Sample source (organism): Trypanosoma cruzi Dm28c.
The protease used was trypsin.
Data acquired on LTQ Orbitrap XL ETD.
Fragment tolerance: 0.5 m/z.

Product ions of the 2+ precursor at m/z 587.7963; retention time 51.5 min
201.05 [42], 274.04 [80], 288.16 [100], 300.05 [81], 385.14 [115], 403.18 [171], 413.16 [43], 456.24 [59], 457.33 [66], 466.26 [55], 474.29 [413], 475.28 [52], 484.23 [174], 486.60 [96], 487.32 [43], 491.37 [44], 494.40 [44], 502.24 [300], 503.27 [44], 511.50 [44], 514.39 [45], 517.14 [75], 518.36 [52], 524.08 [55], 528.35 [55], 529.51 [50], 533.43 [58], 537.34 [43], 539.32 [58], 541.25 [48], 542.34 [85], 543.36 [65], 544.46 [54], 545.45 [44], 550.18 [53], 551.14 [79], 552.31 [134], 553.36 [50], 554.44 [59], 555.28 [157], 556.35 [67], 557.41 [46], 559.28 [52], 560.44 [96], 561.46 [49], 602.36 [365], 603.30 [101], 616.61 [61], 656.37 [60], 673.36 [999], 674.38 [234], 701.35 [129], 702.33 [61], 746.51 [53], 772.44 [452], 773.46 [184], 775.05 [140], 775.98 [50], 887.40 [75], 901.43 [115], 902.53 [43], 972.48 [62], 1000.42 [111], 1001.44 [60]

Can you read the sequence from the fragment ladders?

The precursor ion at m/z 587.7963 carries charge 2+, so its neutral mass is 1173.578 Da.

Starting from water plus a proton (19.018), the y series reads from the C-terminus:
y2 288.16: +269.14 = perhaps L/I + R (order unknown)
y3 474.29: +186.13 = W
y4 602.36: +128.07 = K/Q
y5 673.36: +71.00 = A
y6 772.44: +99.08 = V
y7 901.43: +128.99 = E
MH+ - last y ion: 273.16 = perhaps C(+57.02) + L/I, or S + W (order unknown)

From a start of one proton (1.007), the b ions read from the N-terminal end:
b ion 274.04: +273.03 = perhaps C(+57.02) + L/I, or S + W (order unknown)
b ion 403.18: +129.14 = E
b ion 502.24: +99.06 = V
b ion 701.35: +199.11 = perhaps A + K/Q (order unknown)
b ion 887.40: +186.05 = W
b ion 1000.42: +113.02 = L/I
MH+ minus water minus the last b ion: 156.15 = R

Combined: <273.03>EVA(K/Q)WLR. These steps give only the mass of each gap. Leu and Ile weigh the same, so both are written L.

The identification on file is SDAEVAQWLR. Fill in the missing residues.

273.03 Da is SDA, whose residues add up to 273.096.
Whole peptide: calculated 1173.578 Da, measured 1173.578.

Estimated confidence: very strong
Ions assigned:
673.36,y5+
772.44,y6+
474.29,y3+
602.36,y4+
502.24,b5+
674.38,y5+ M+1
773.46,y6+ M+1
484.23,b5-H2O+
403.18,b4+
555.28,b6-H2O+
701.35,b7+
901.43,y7+
385.14,b4-H2O+
1000.42,b9+
603.30,y4+ M+1
288.16,y2+
274.04,b3+
887.40,b8+
556.35,b6-H2O+ M+1
457.33,y3-NH3+
702.33,b7+ M+1
656.37,y5-NH3+
1001.44,b9+ M+1
456.24,y3-H2O+
475.28,y3+ M+1
503.27,b5+ M+1
902.53,y7+ M+1